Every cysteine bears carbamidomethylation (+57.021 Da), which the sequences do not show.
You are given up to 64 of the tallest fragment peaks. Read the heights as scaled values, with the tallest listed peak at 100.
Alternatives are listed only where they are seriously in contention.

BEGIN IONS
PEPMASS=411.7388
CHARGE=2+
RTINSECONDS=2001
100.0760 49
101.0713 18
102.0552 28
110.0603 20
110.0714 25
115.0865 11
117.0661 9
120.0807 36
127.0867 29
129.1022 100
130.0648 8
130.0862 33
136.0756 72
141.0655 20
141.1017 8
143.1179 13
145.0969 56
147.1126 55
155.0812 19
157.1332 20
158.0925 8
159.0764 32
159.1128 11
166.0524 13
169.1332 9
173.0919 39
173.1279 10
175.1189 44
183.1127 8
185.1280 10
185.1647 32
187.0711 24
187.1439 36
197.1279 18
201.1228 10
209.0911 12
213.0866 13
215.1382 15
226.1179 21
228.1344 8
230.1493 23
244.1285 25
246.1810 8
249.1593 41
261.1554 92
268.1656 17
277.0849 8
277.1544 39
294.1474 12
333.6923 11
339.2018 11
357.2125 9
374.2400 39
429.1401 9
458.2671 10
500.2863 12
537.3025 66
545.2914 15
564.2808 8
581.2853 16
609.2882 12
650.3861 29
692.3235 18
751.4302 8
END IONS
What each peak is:
y1 +K: 147.1126
y2 +N: 261.1554
y3 +I: 374.2400
y4 +Y: 537.3025
y5 +L: 650.3861
y6 +T: 751.4302
b2 +AT: 173.0919
y1-H2O: 129.1022
y1-NH3: 130.0862
y2-NH3: 244.1285
y3-NH3: 357.2125
b2-H2O: 155.0812
b3-H2O: 268.1656
a2: 145.0969
immonium Y: 136.0756
Match: ATLYINK
P(correct): 99%
Could also be: nothing close
Error: -2.0 ppm; Intensity explained: 43%; Backbone bonds with an ion: 6 of 6; Neutral mass: 821.463 Da; Order not shown by the fragments: none

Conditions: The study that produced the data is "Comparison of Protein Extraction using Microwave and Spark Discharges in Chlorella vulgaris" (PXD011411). The material is from Chlorella vulgaris. Conditions of this sample: material: whole cells; treatment: spark discharge; extract: pellet; time: directly processed. Digestion enzyme: trypsin. Note that the data were acquired on Q Exactive with HCD fragmentation.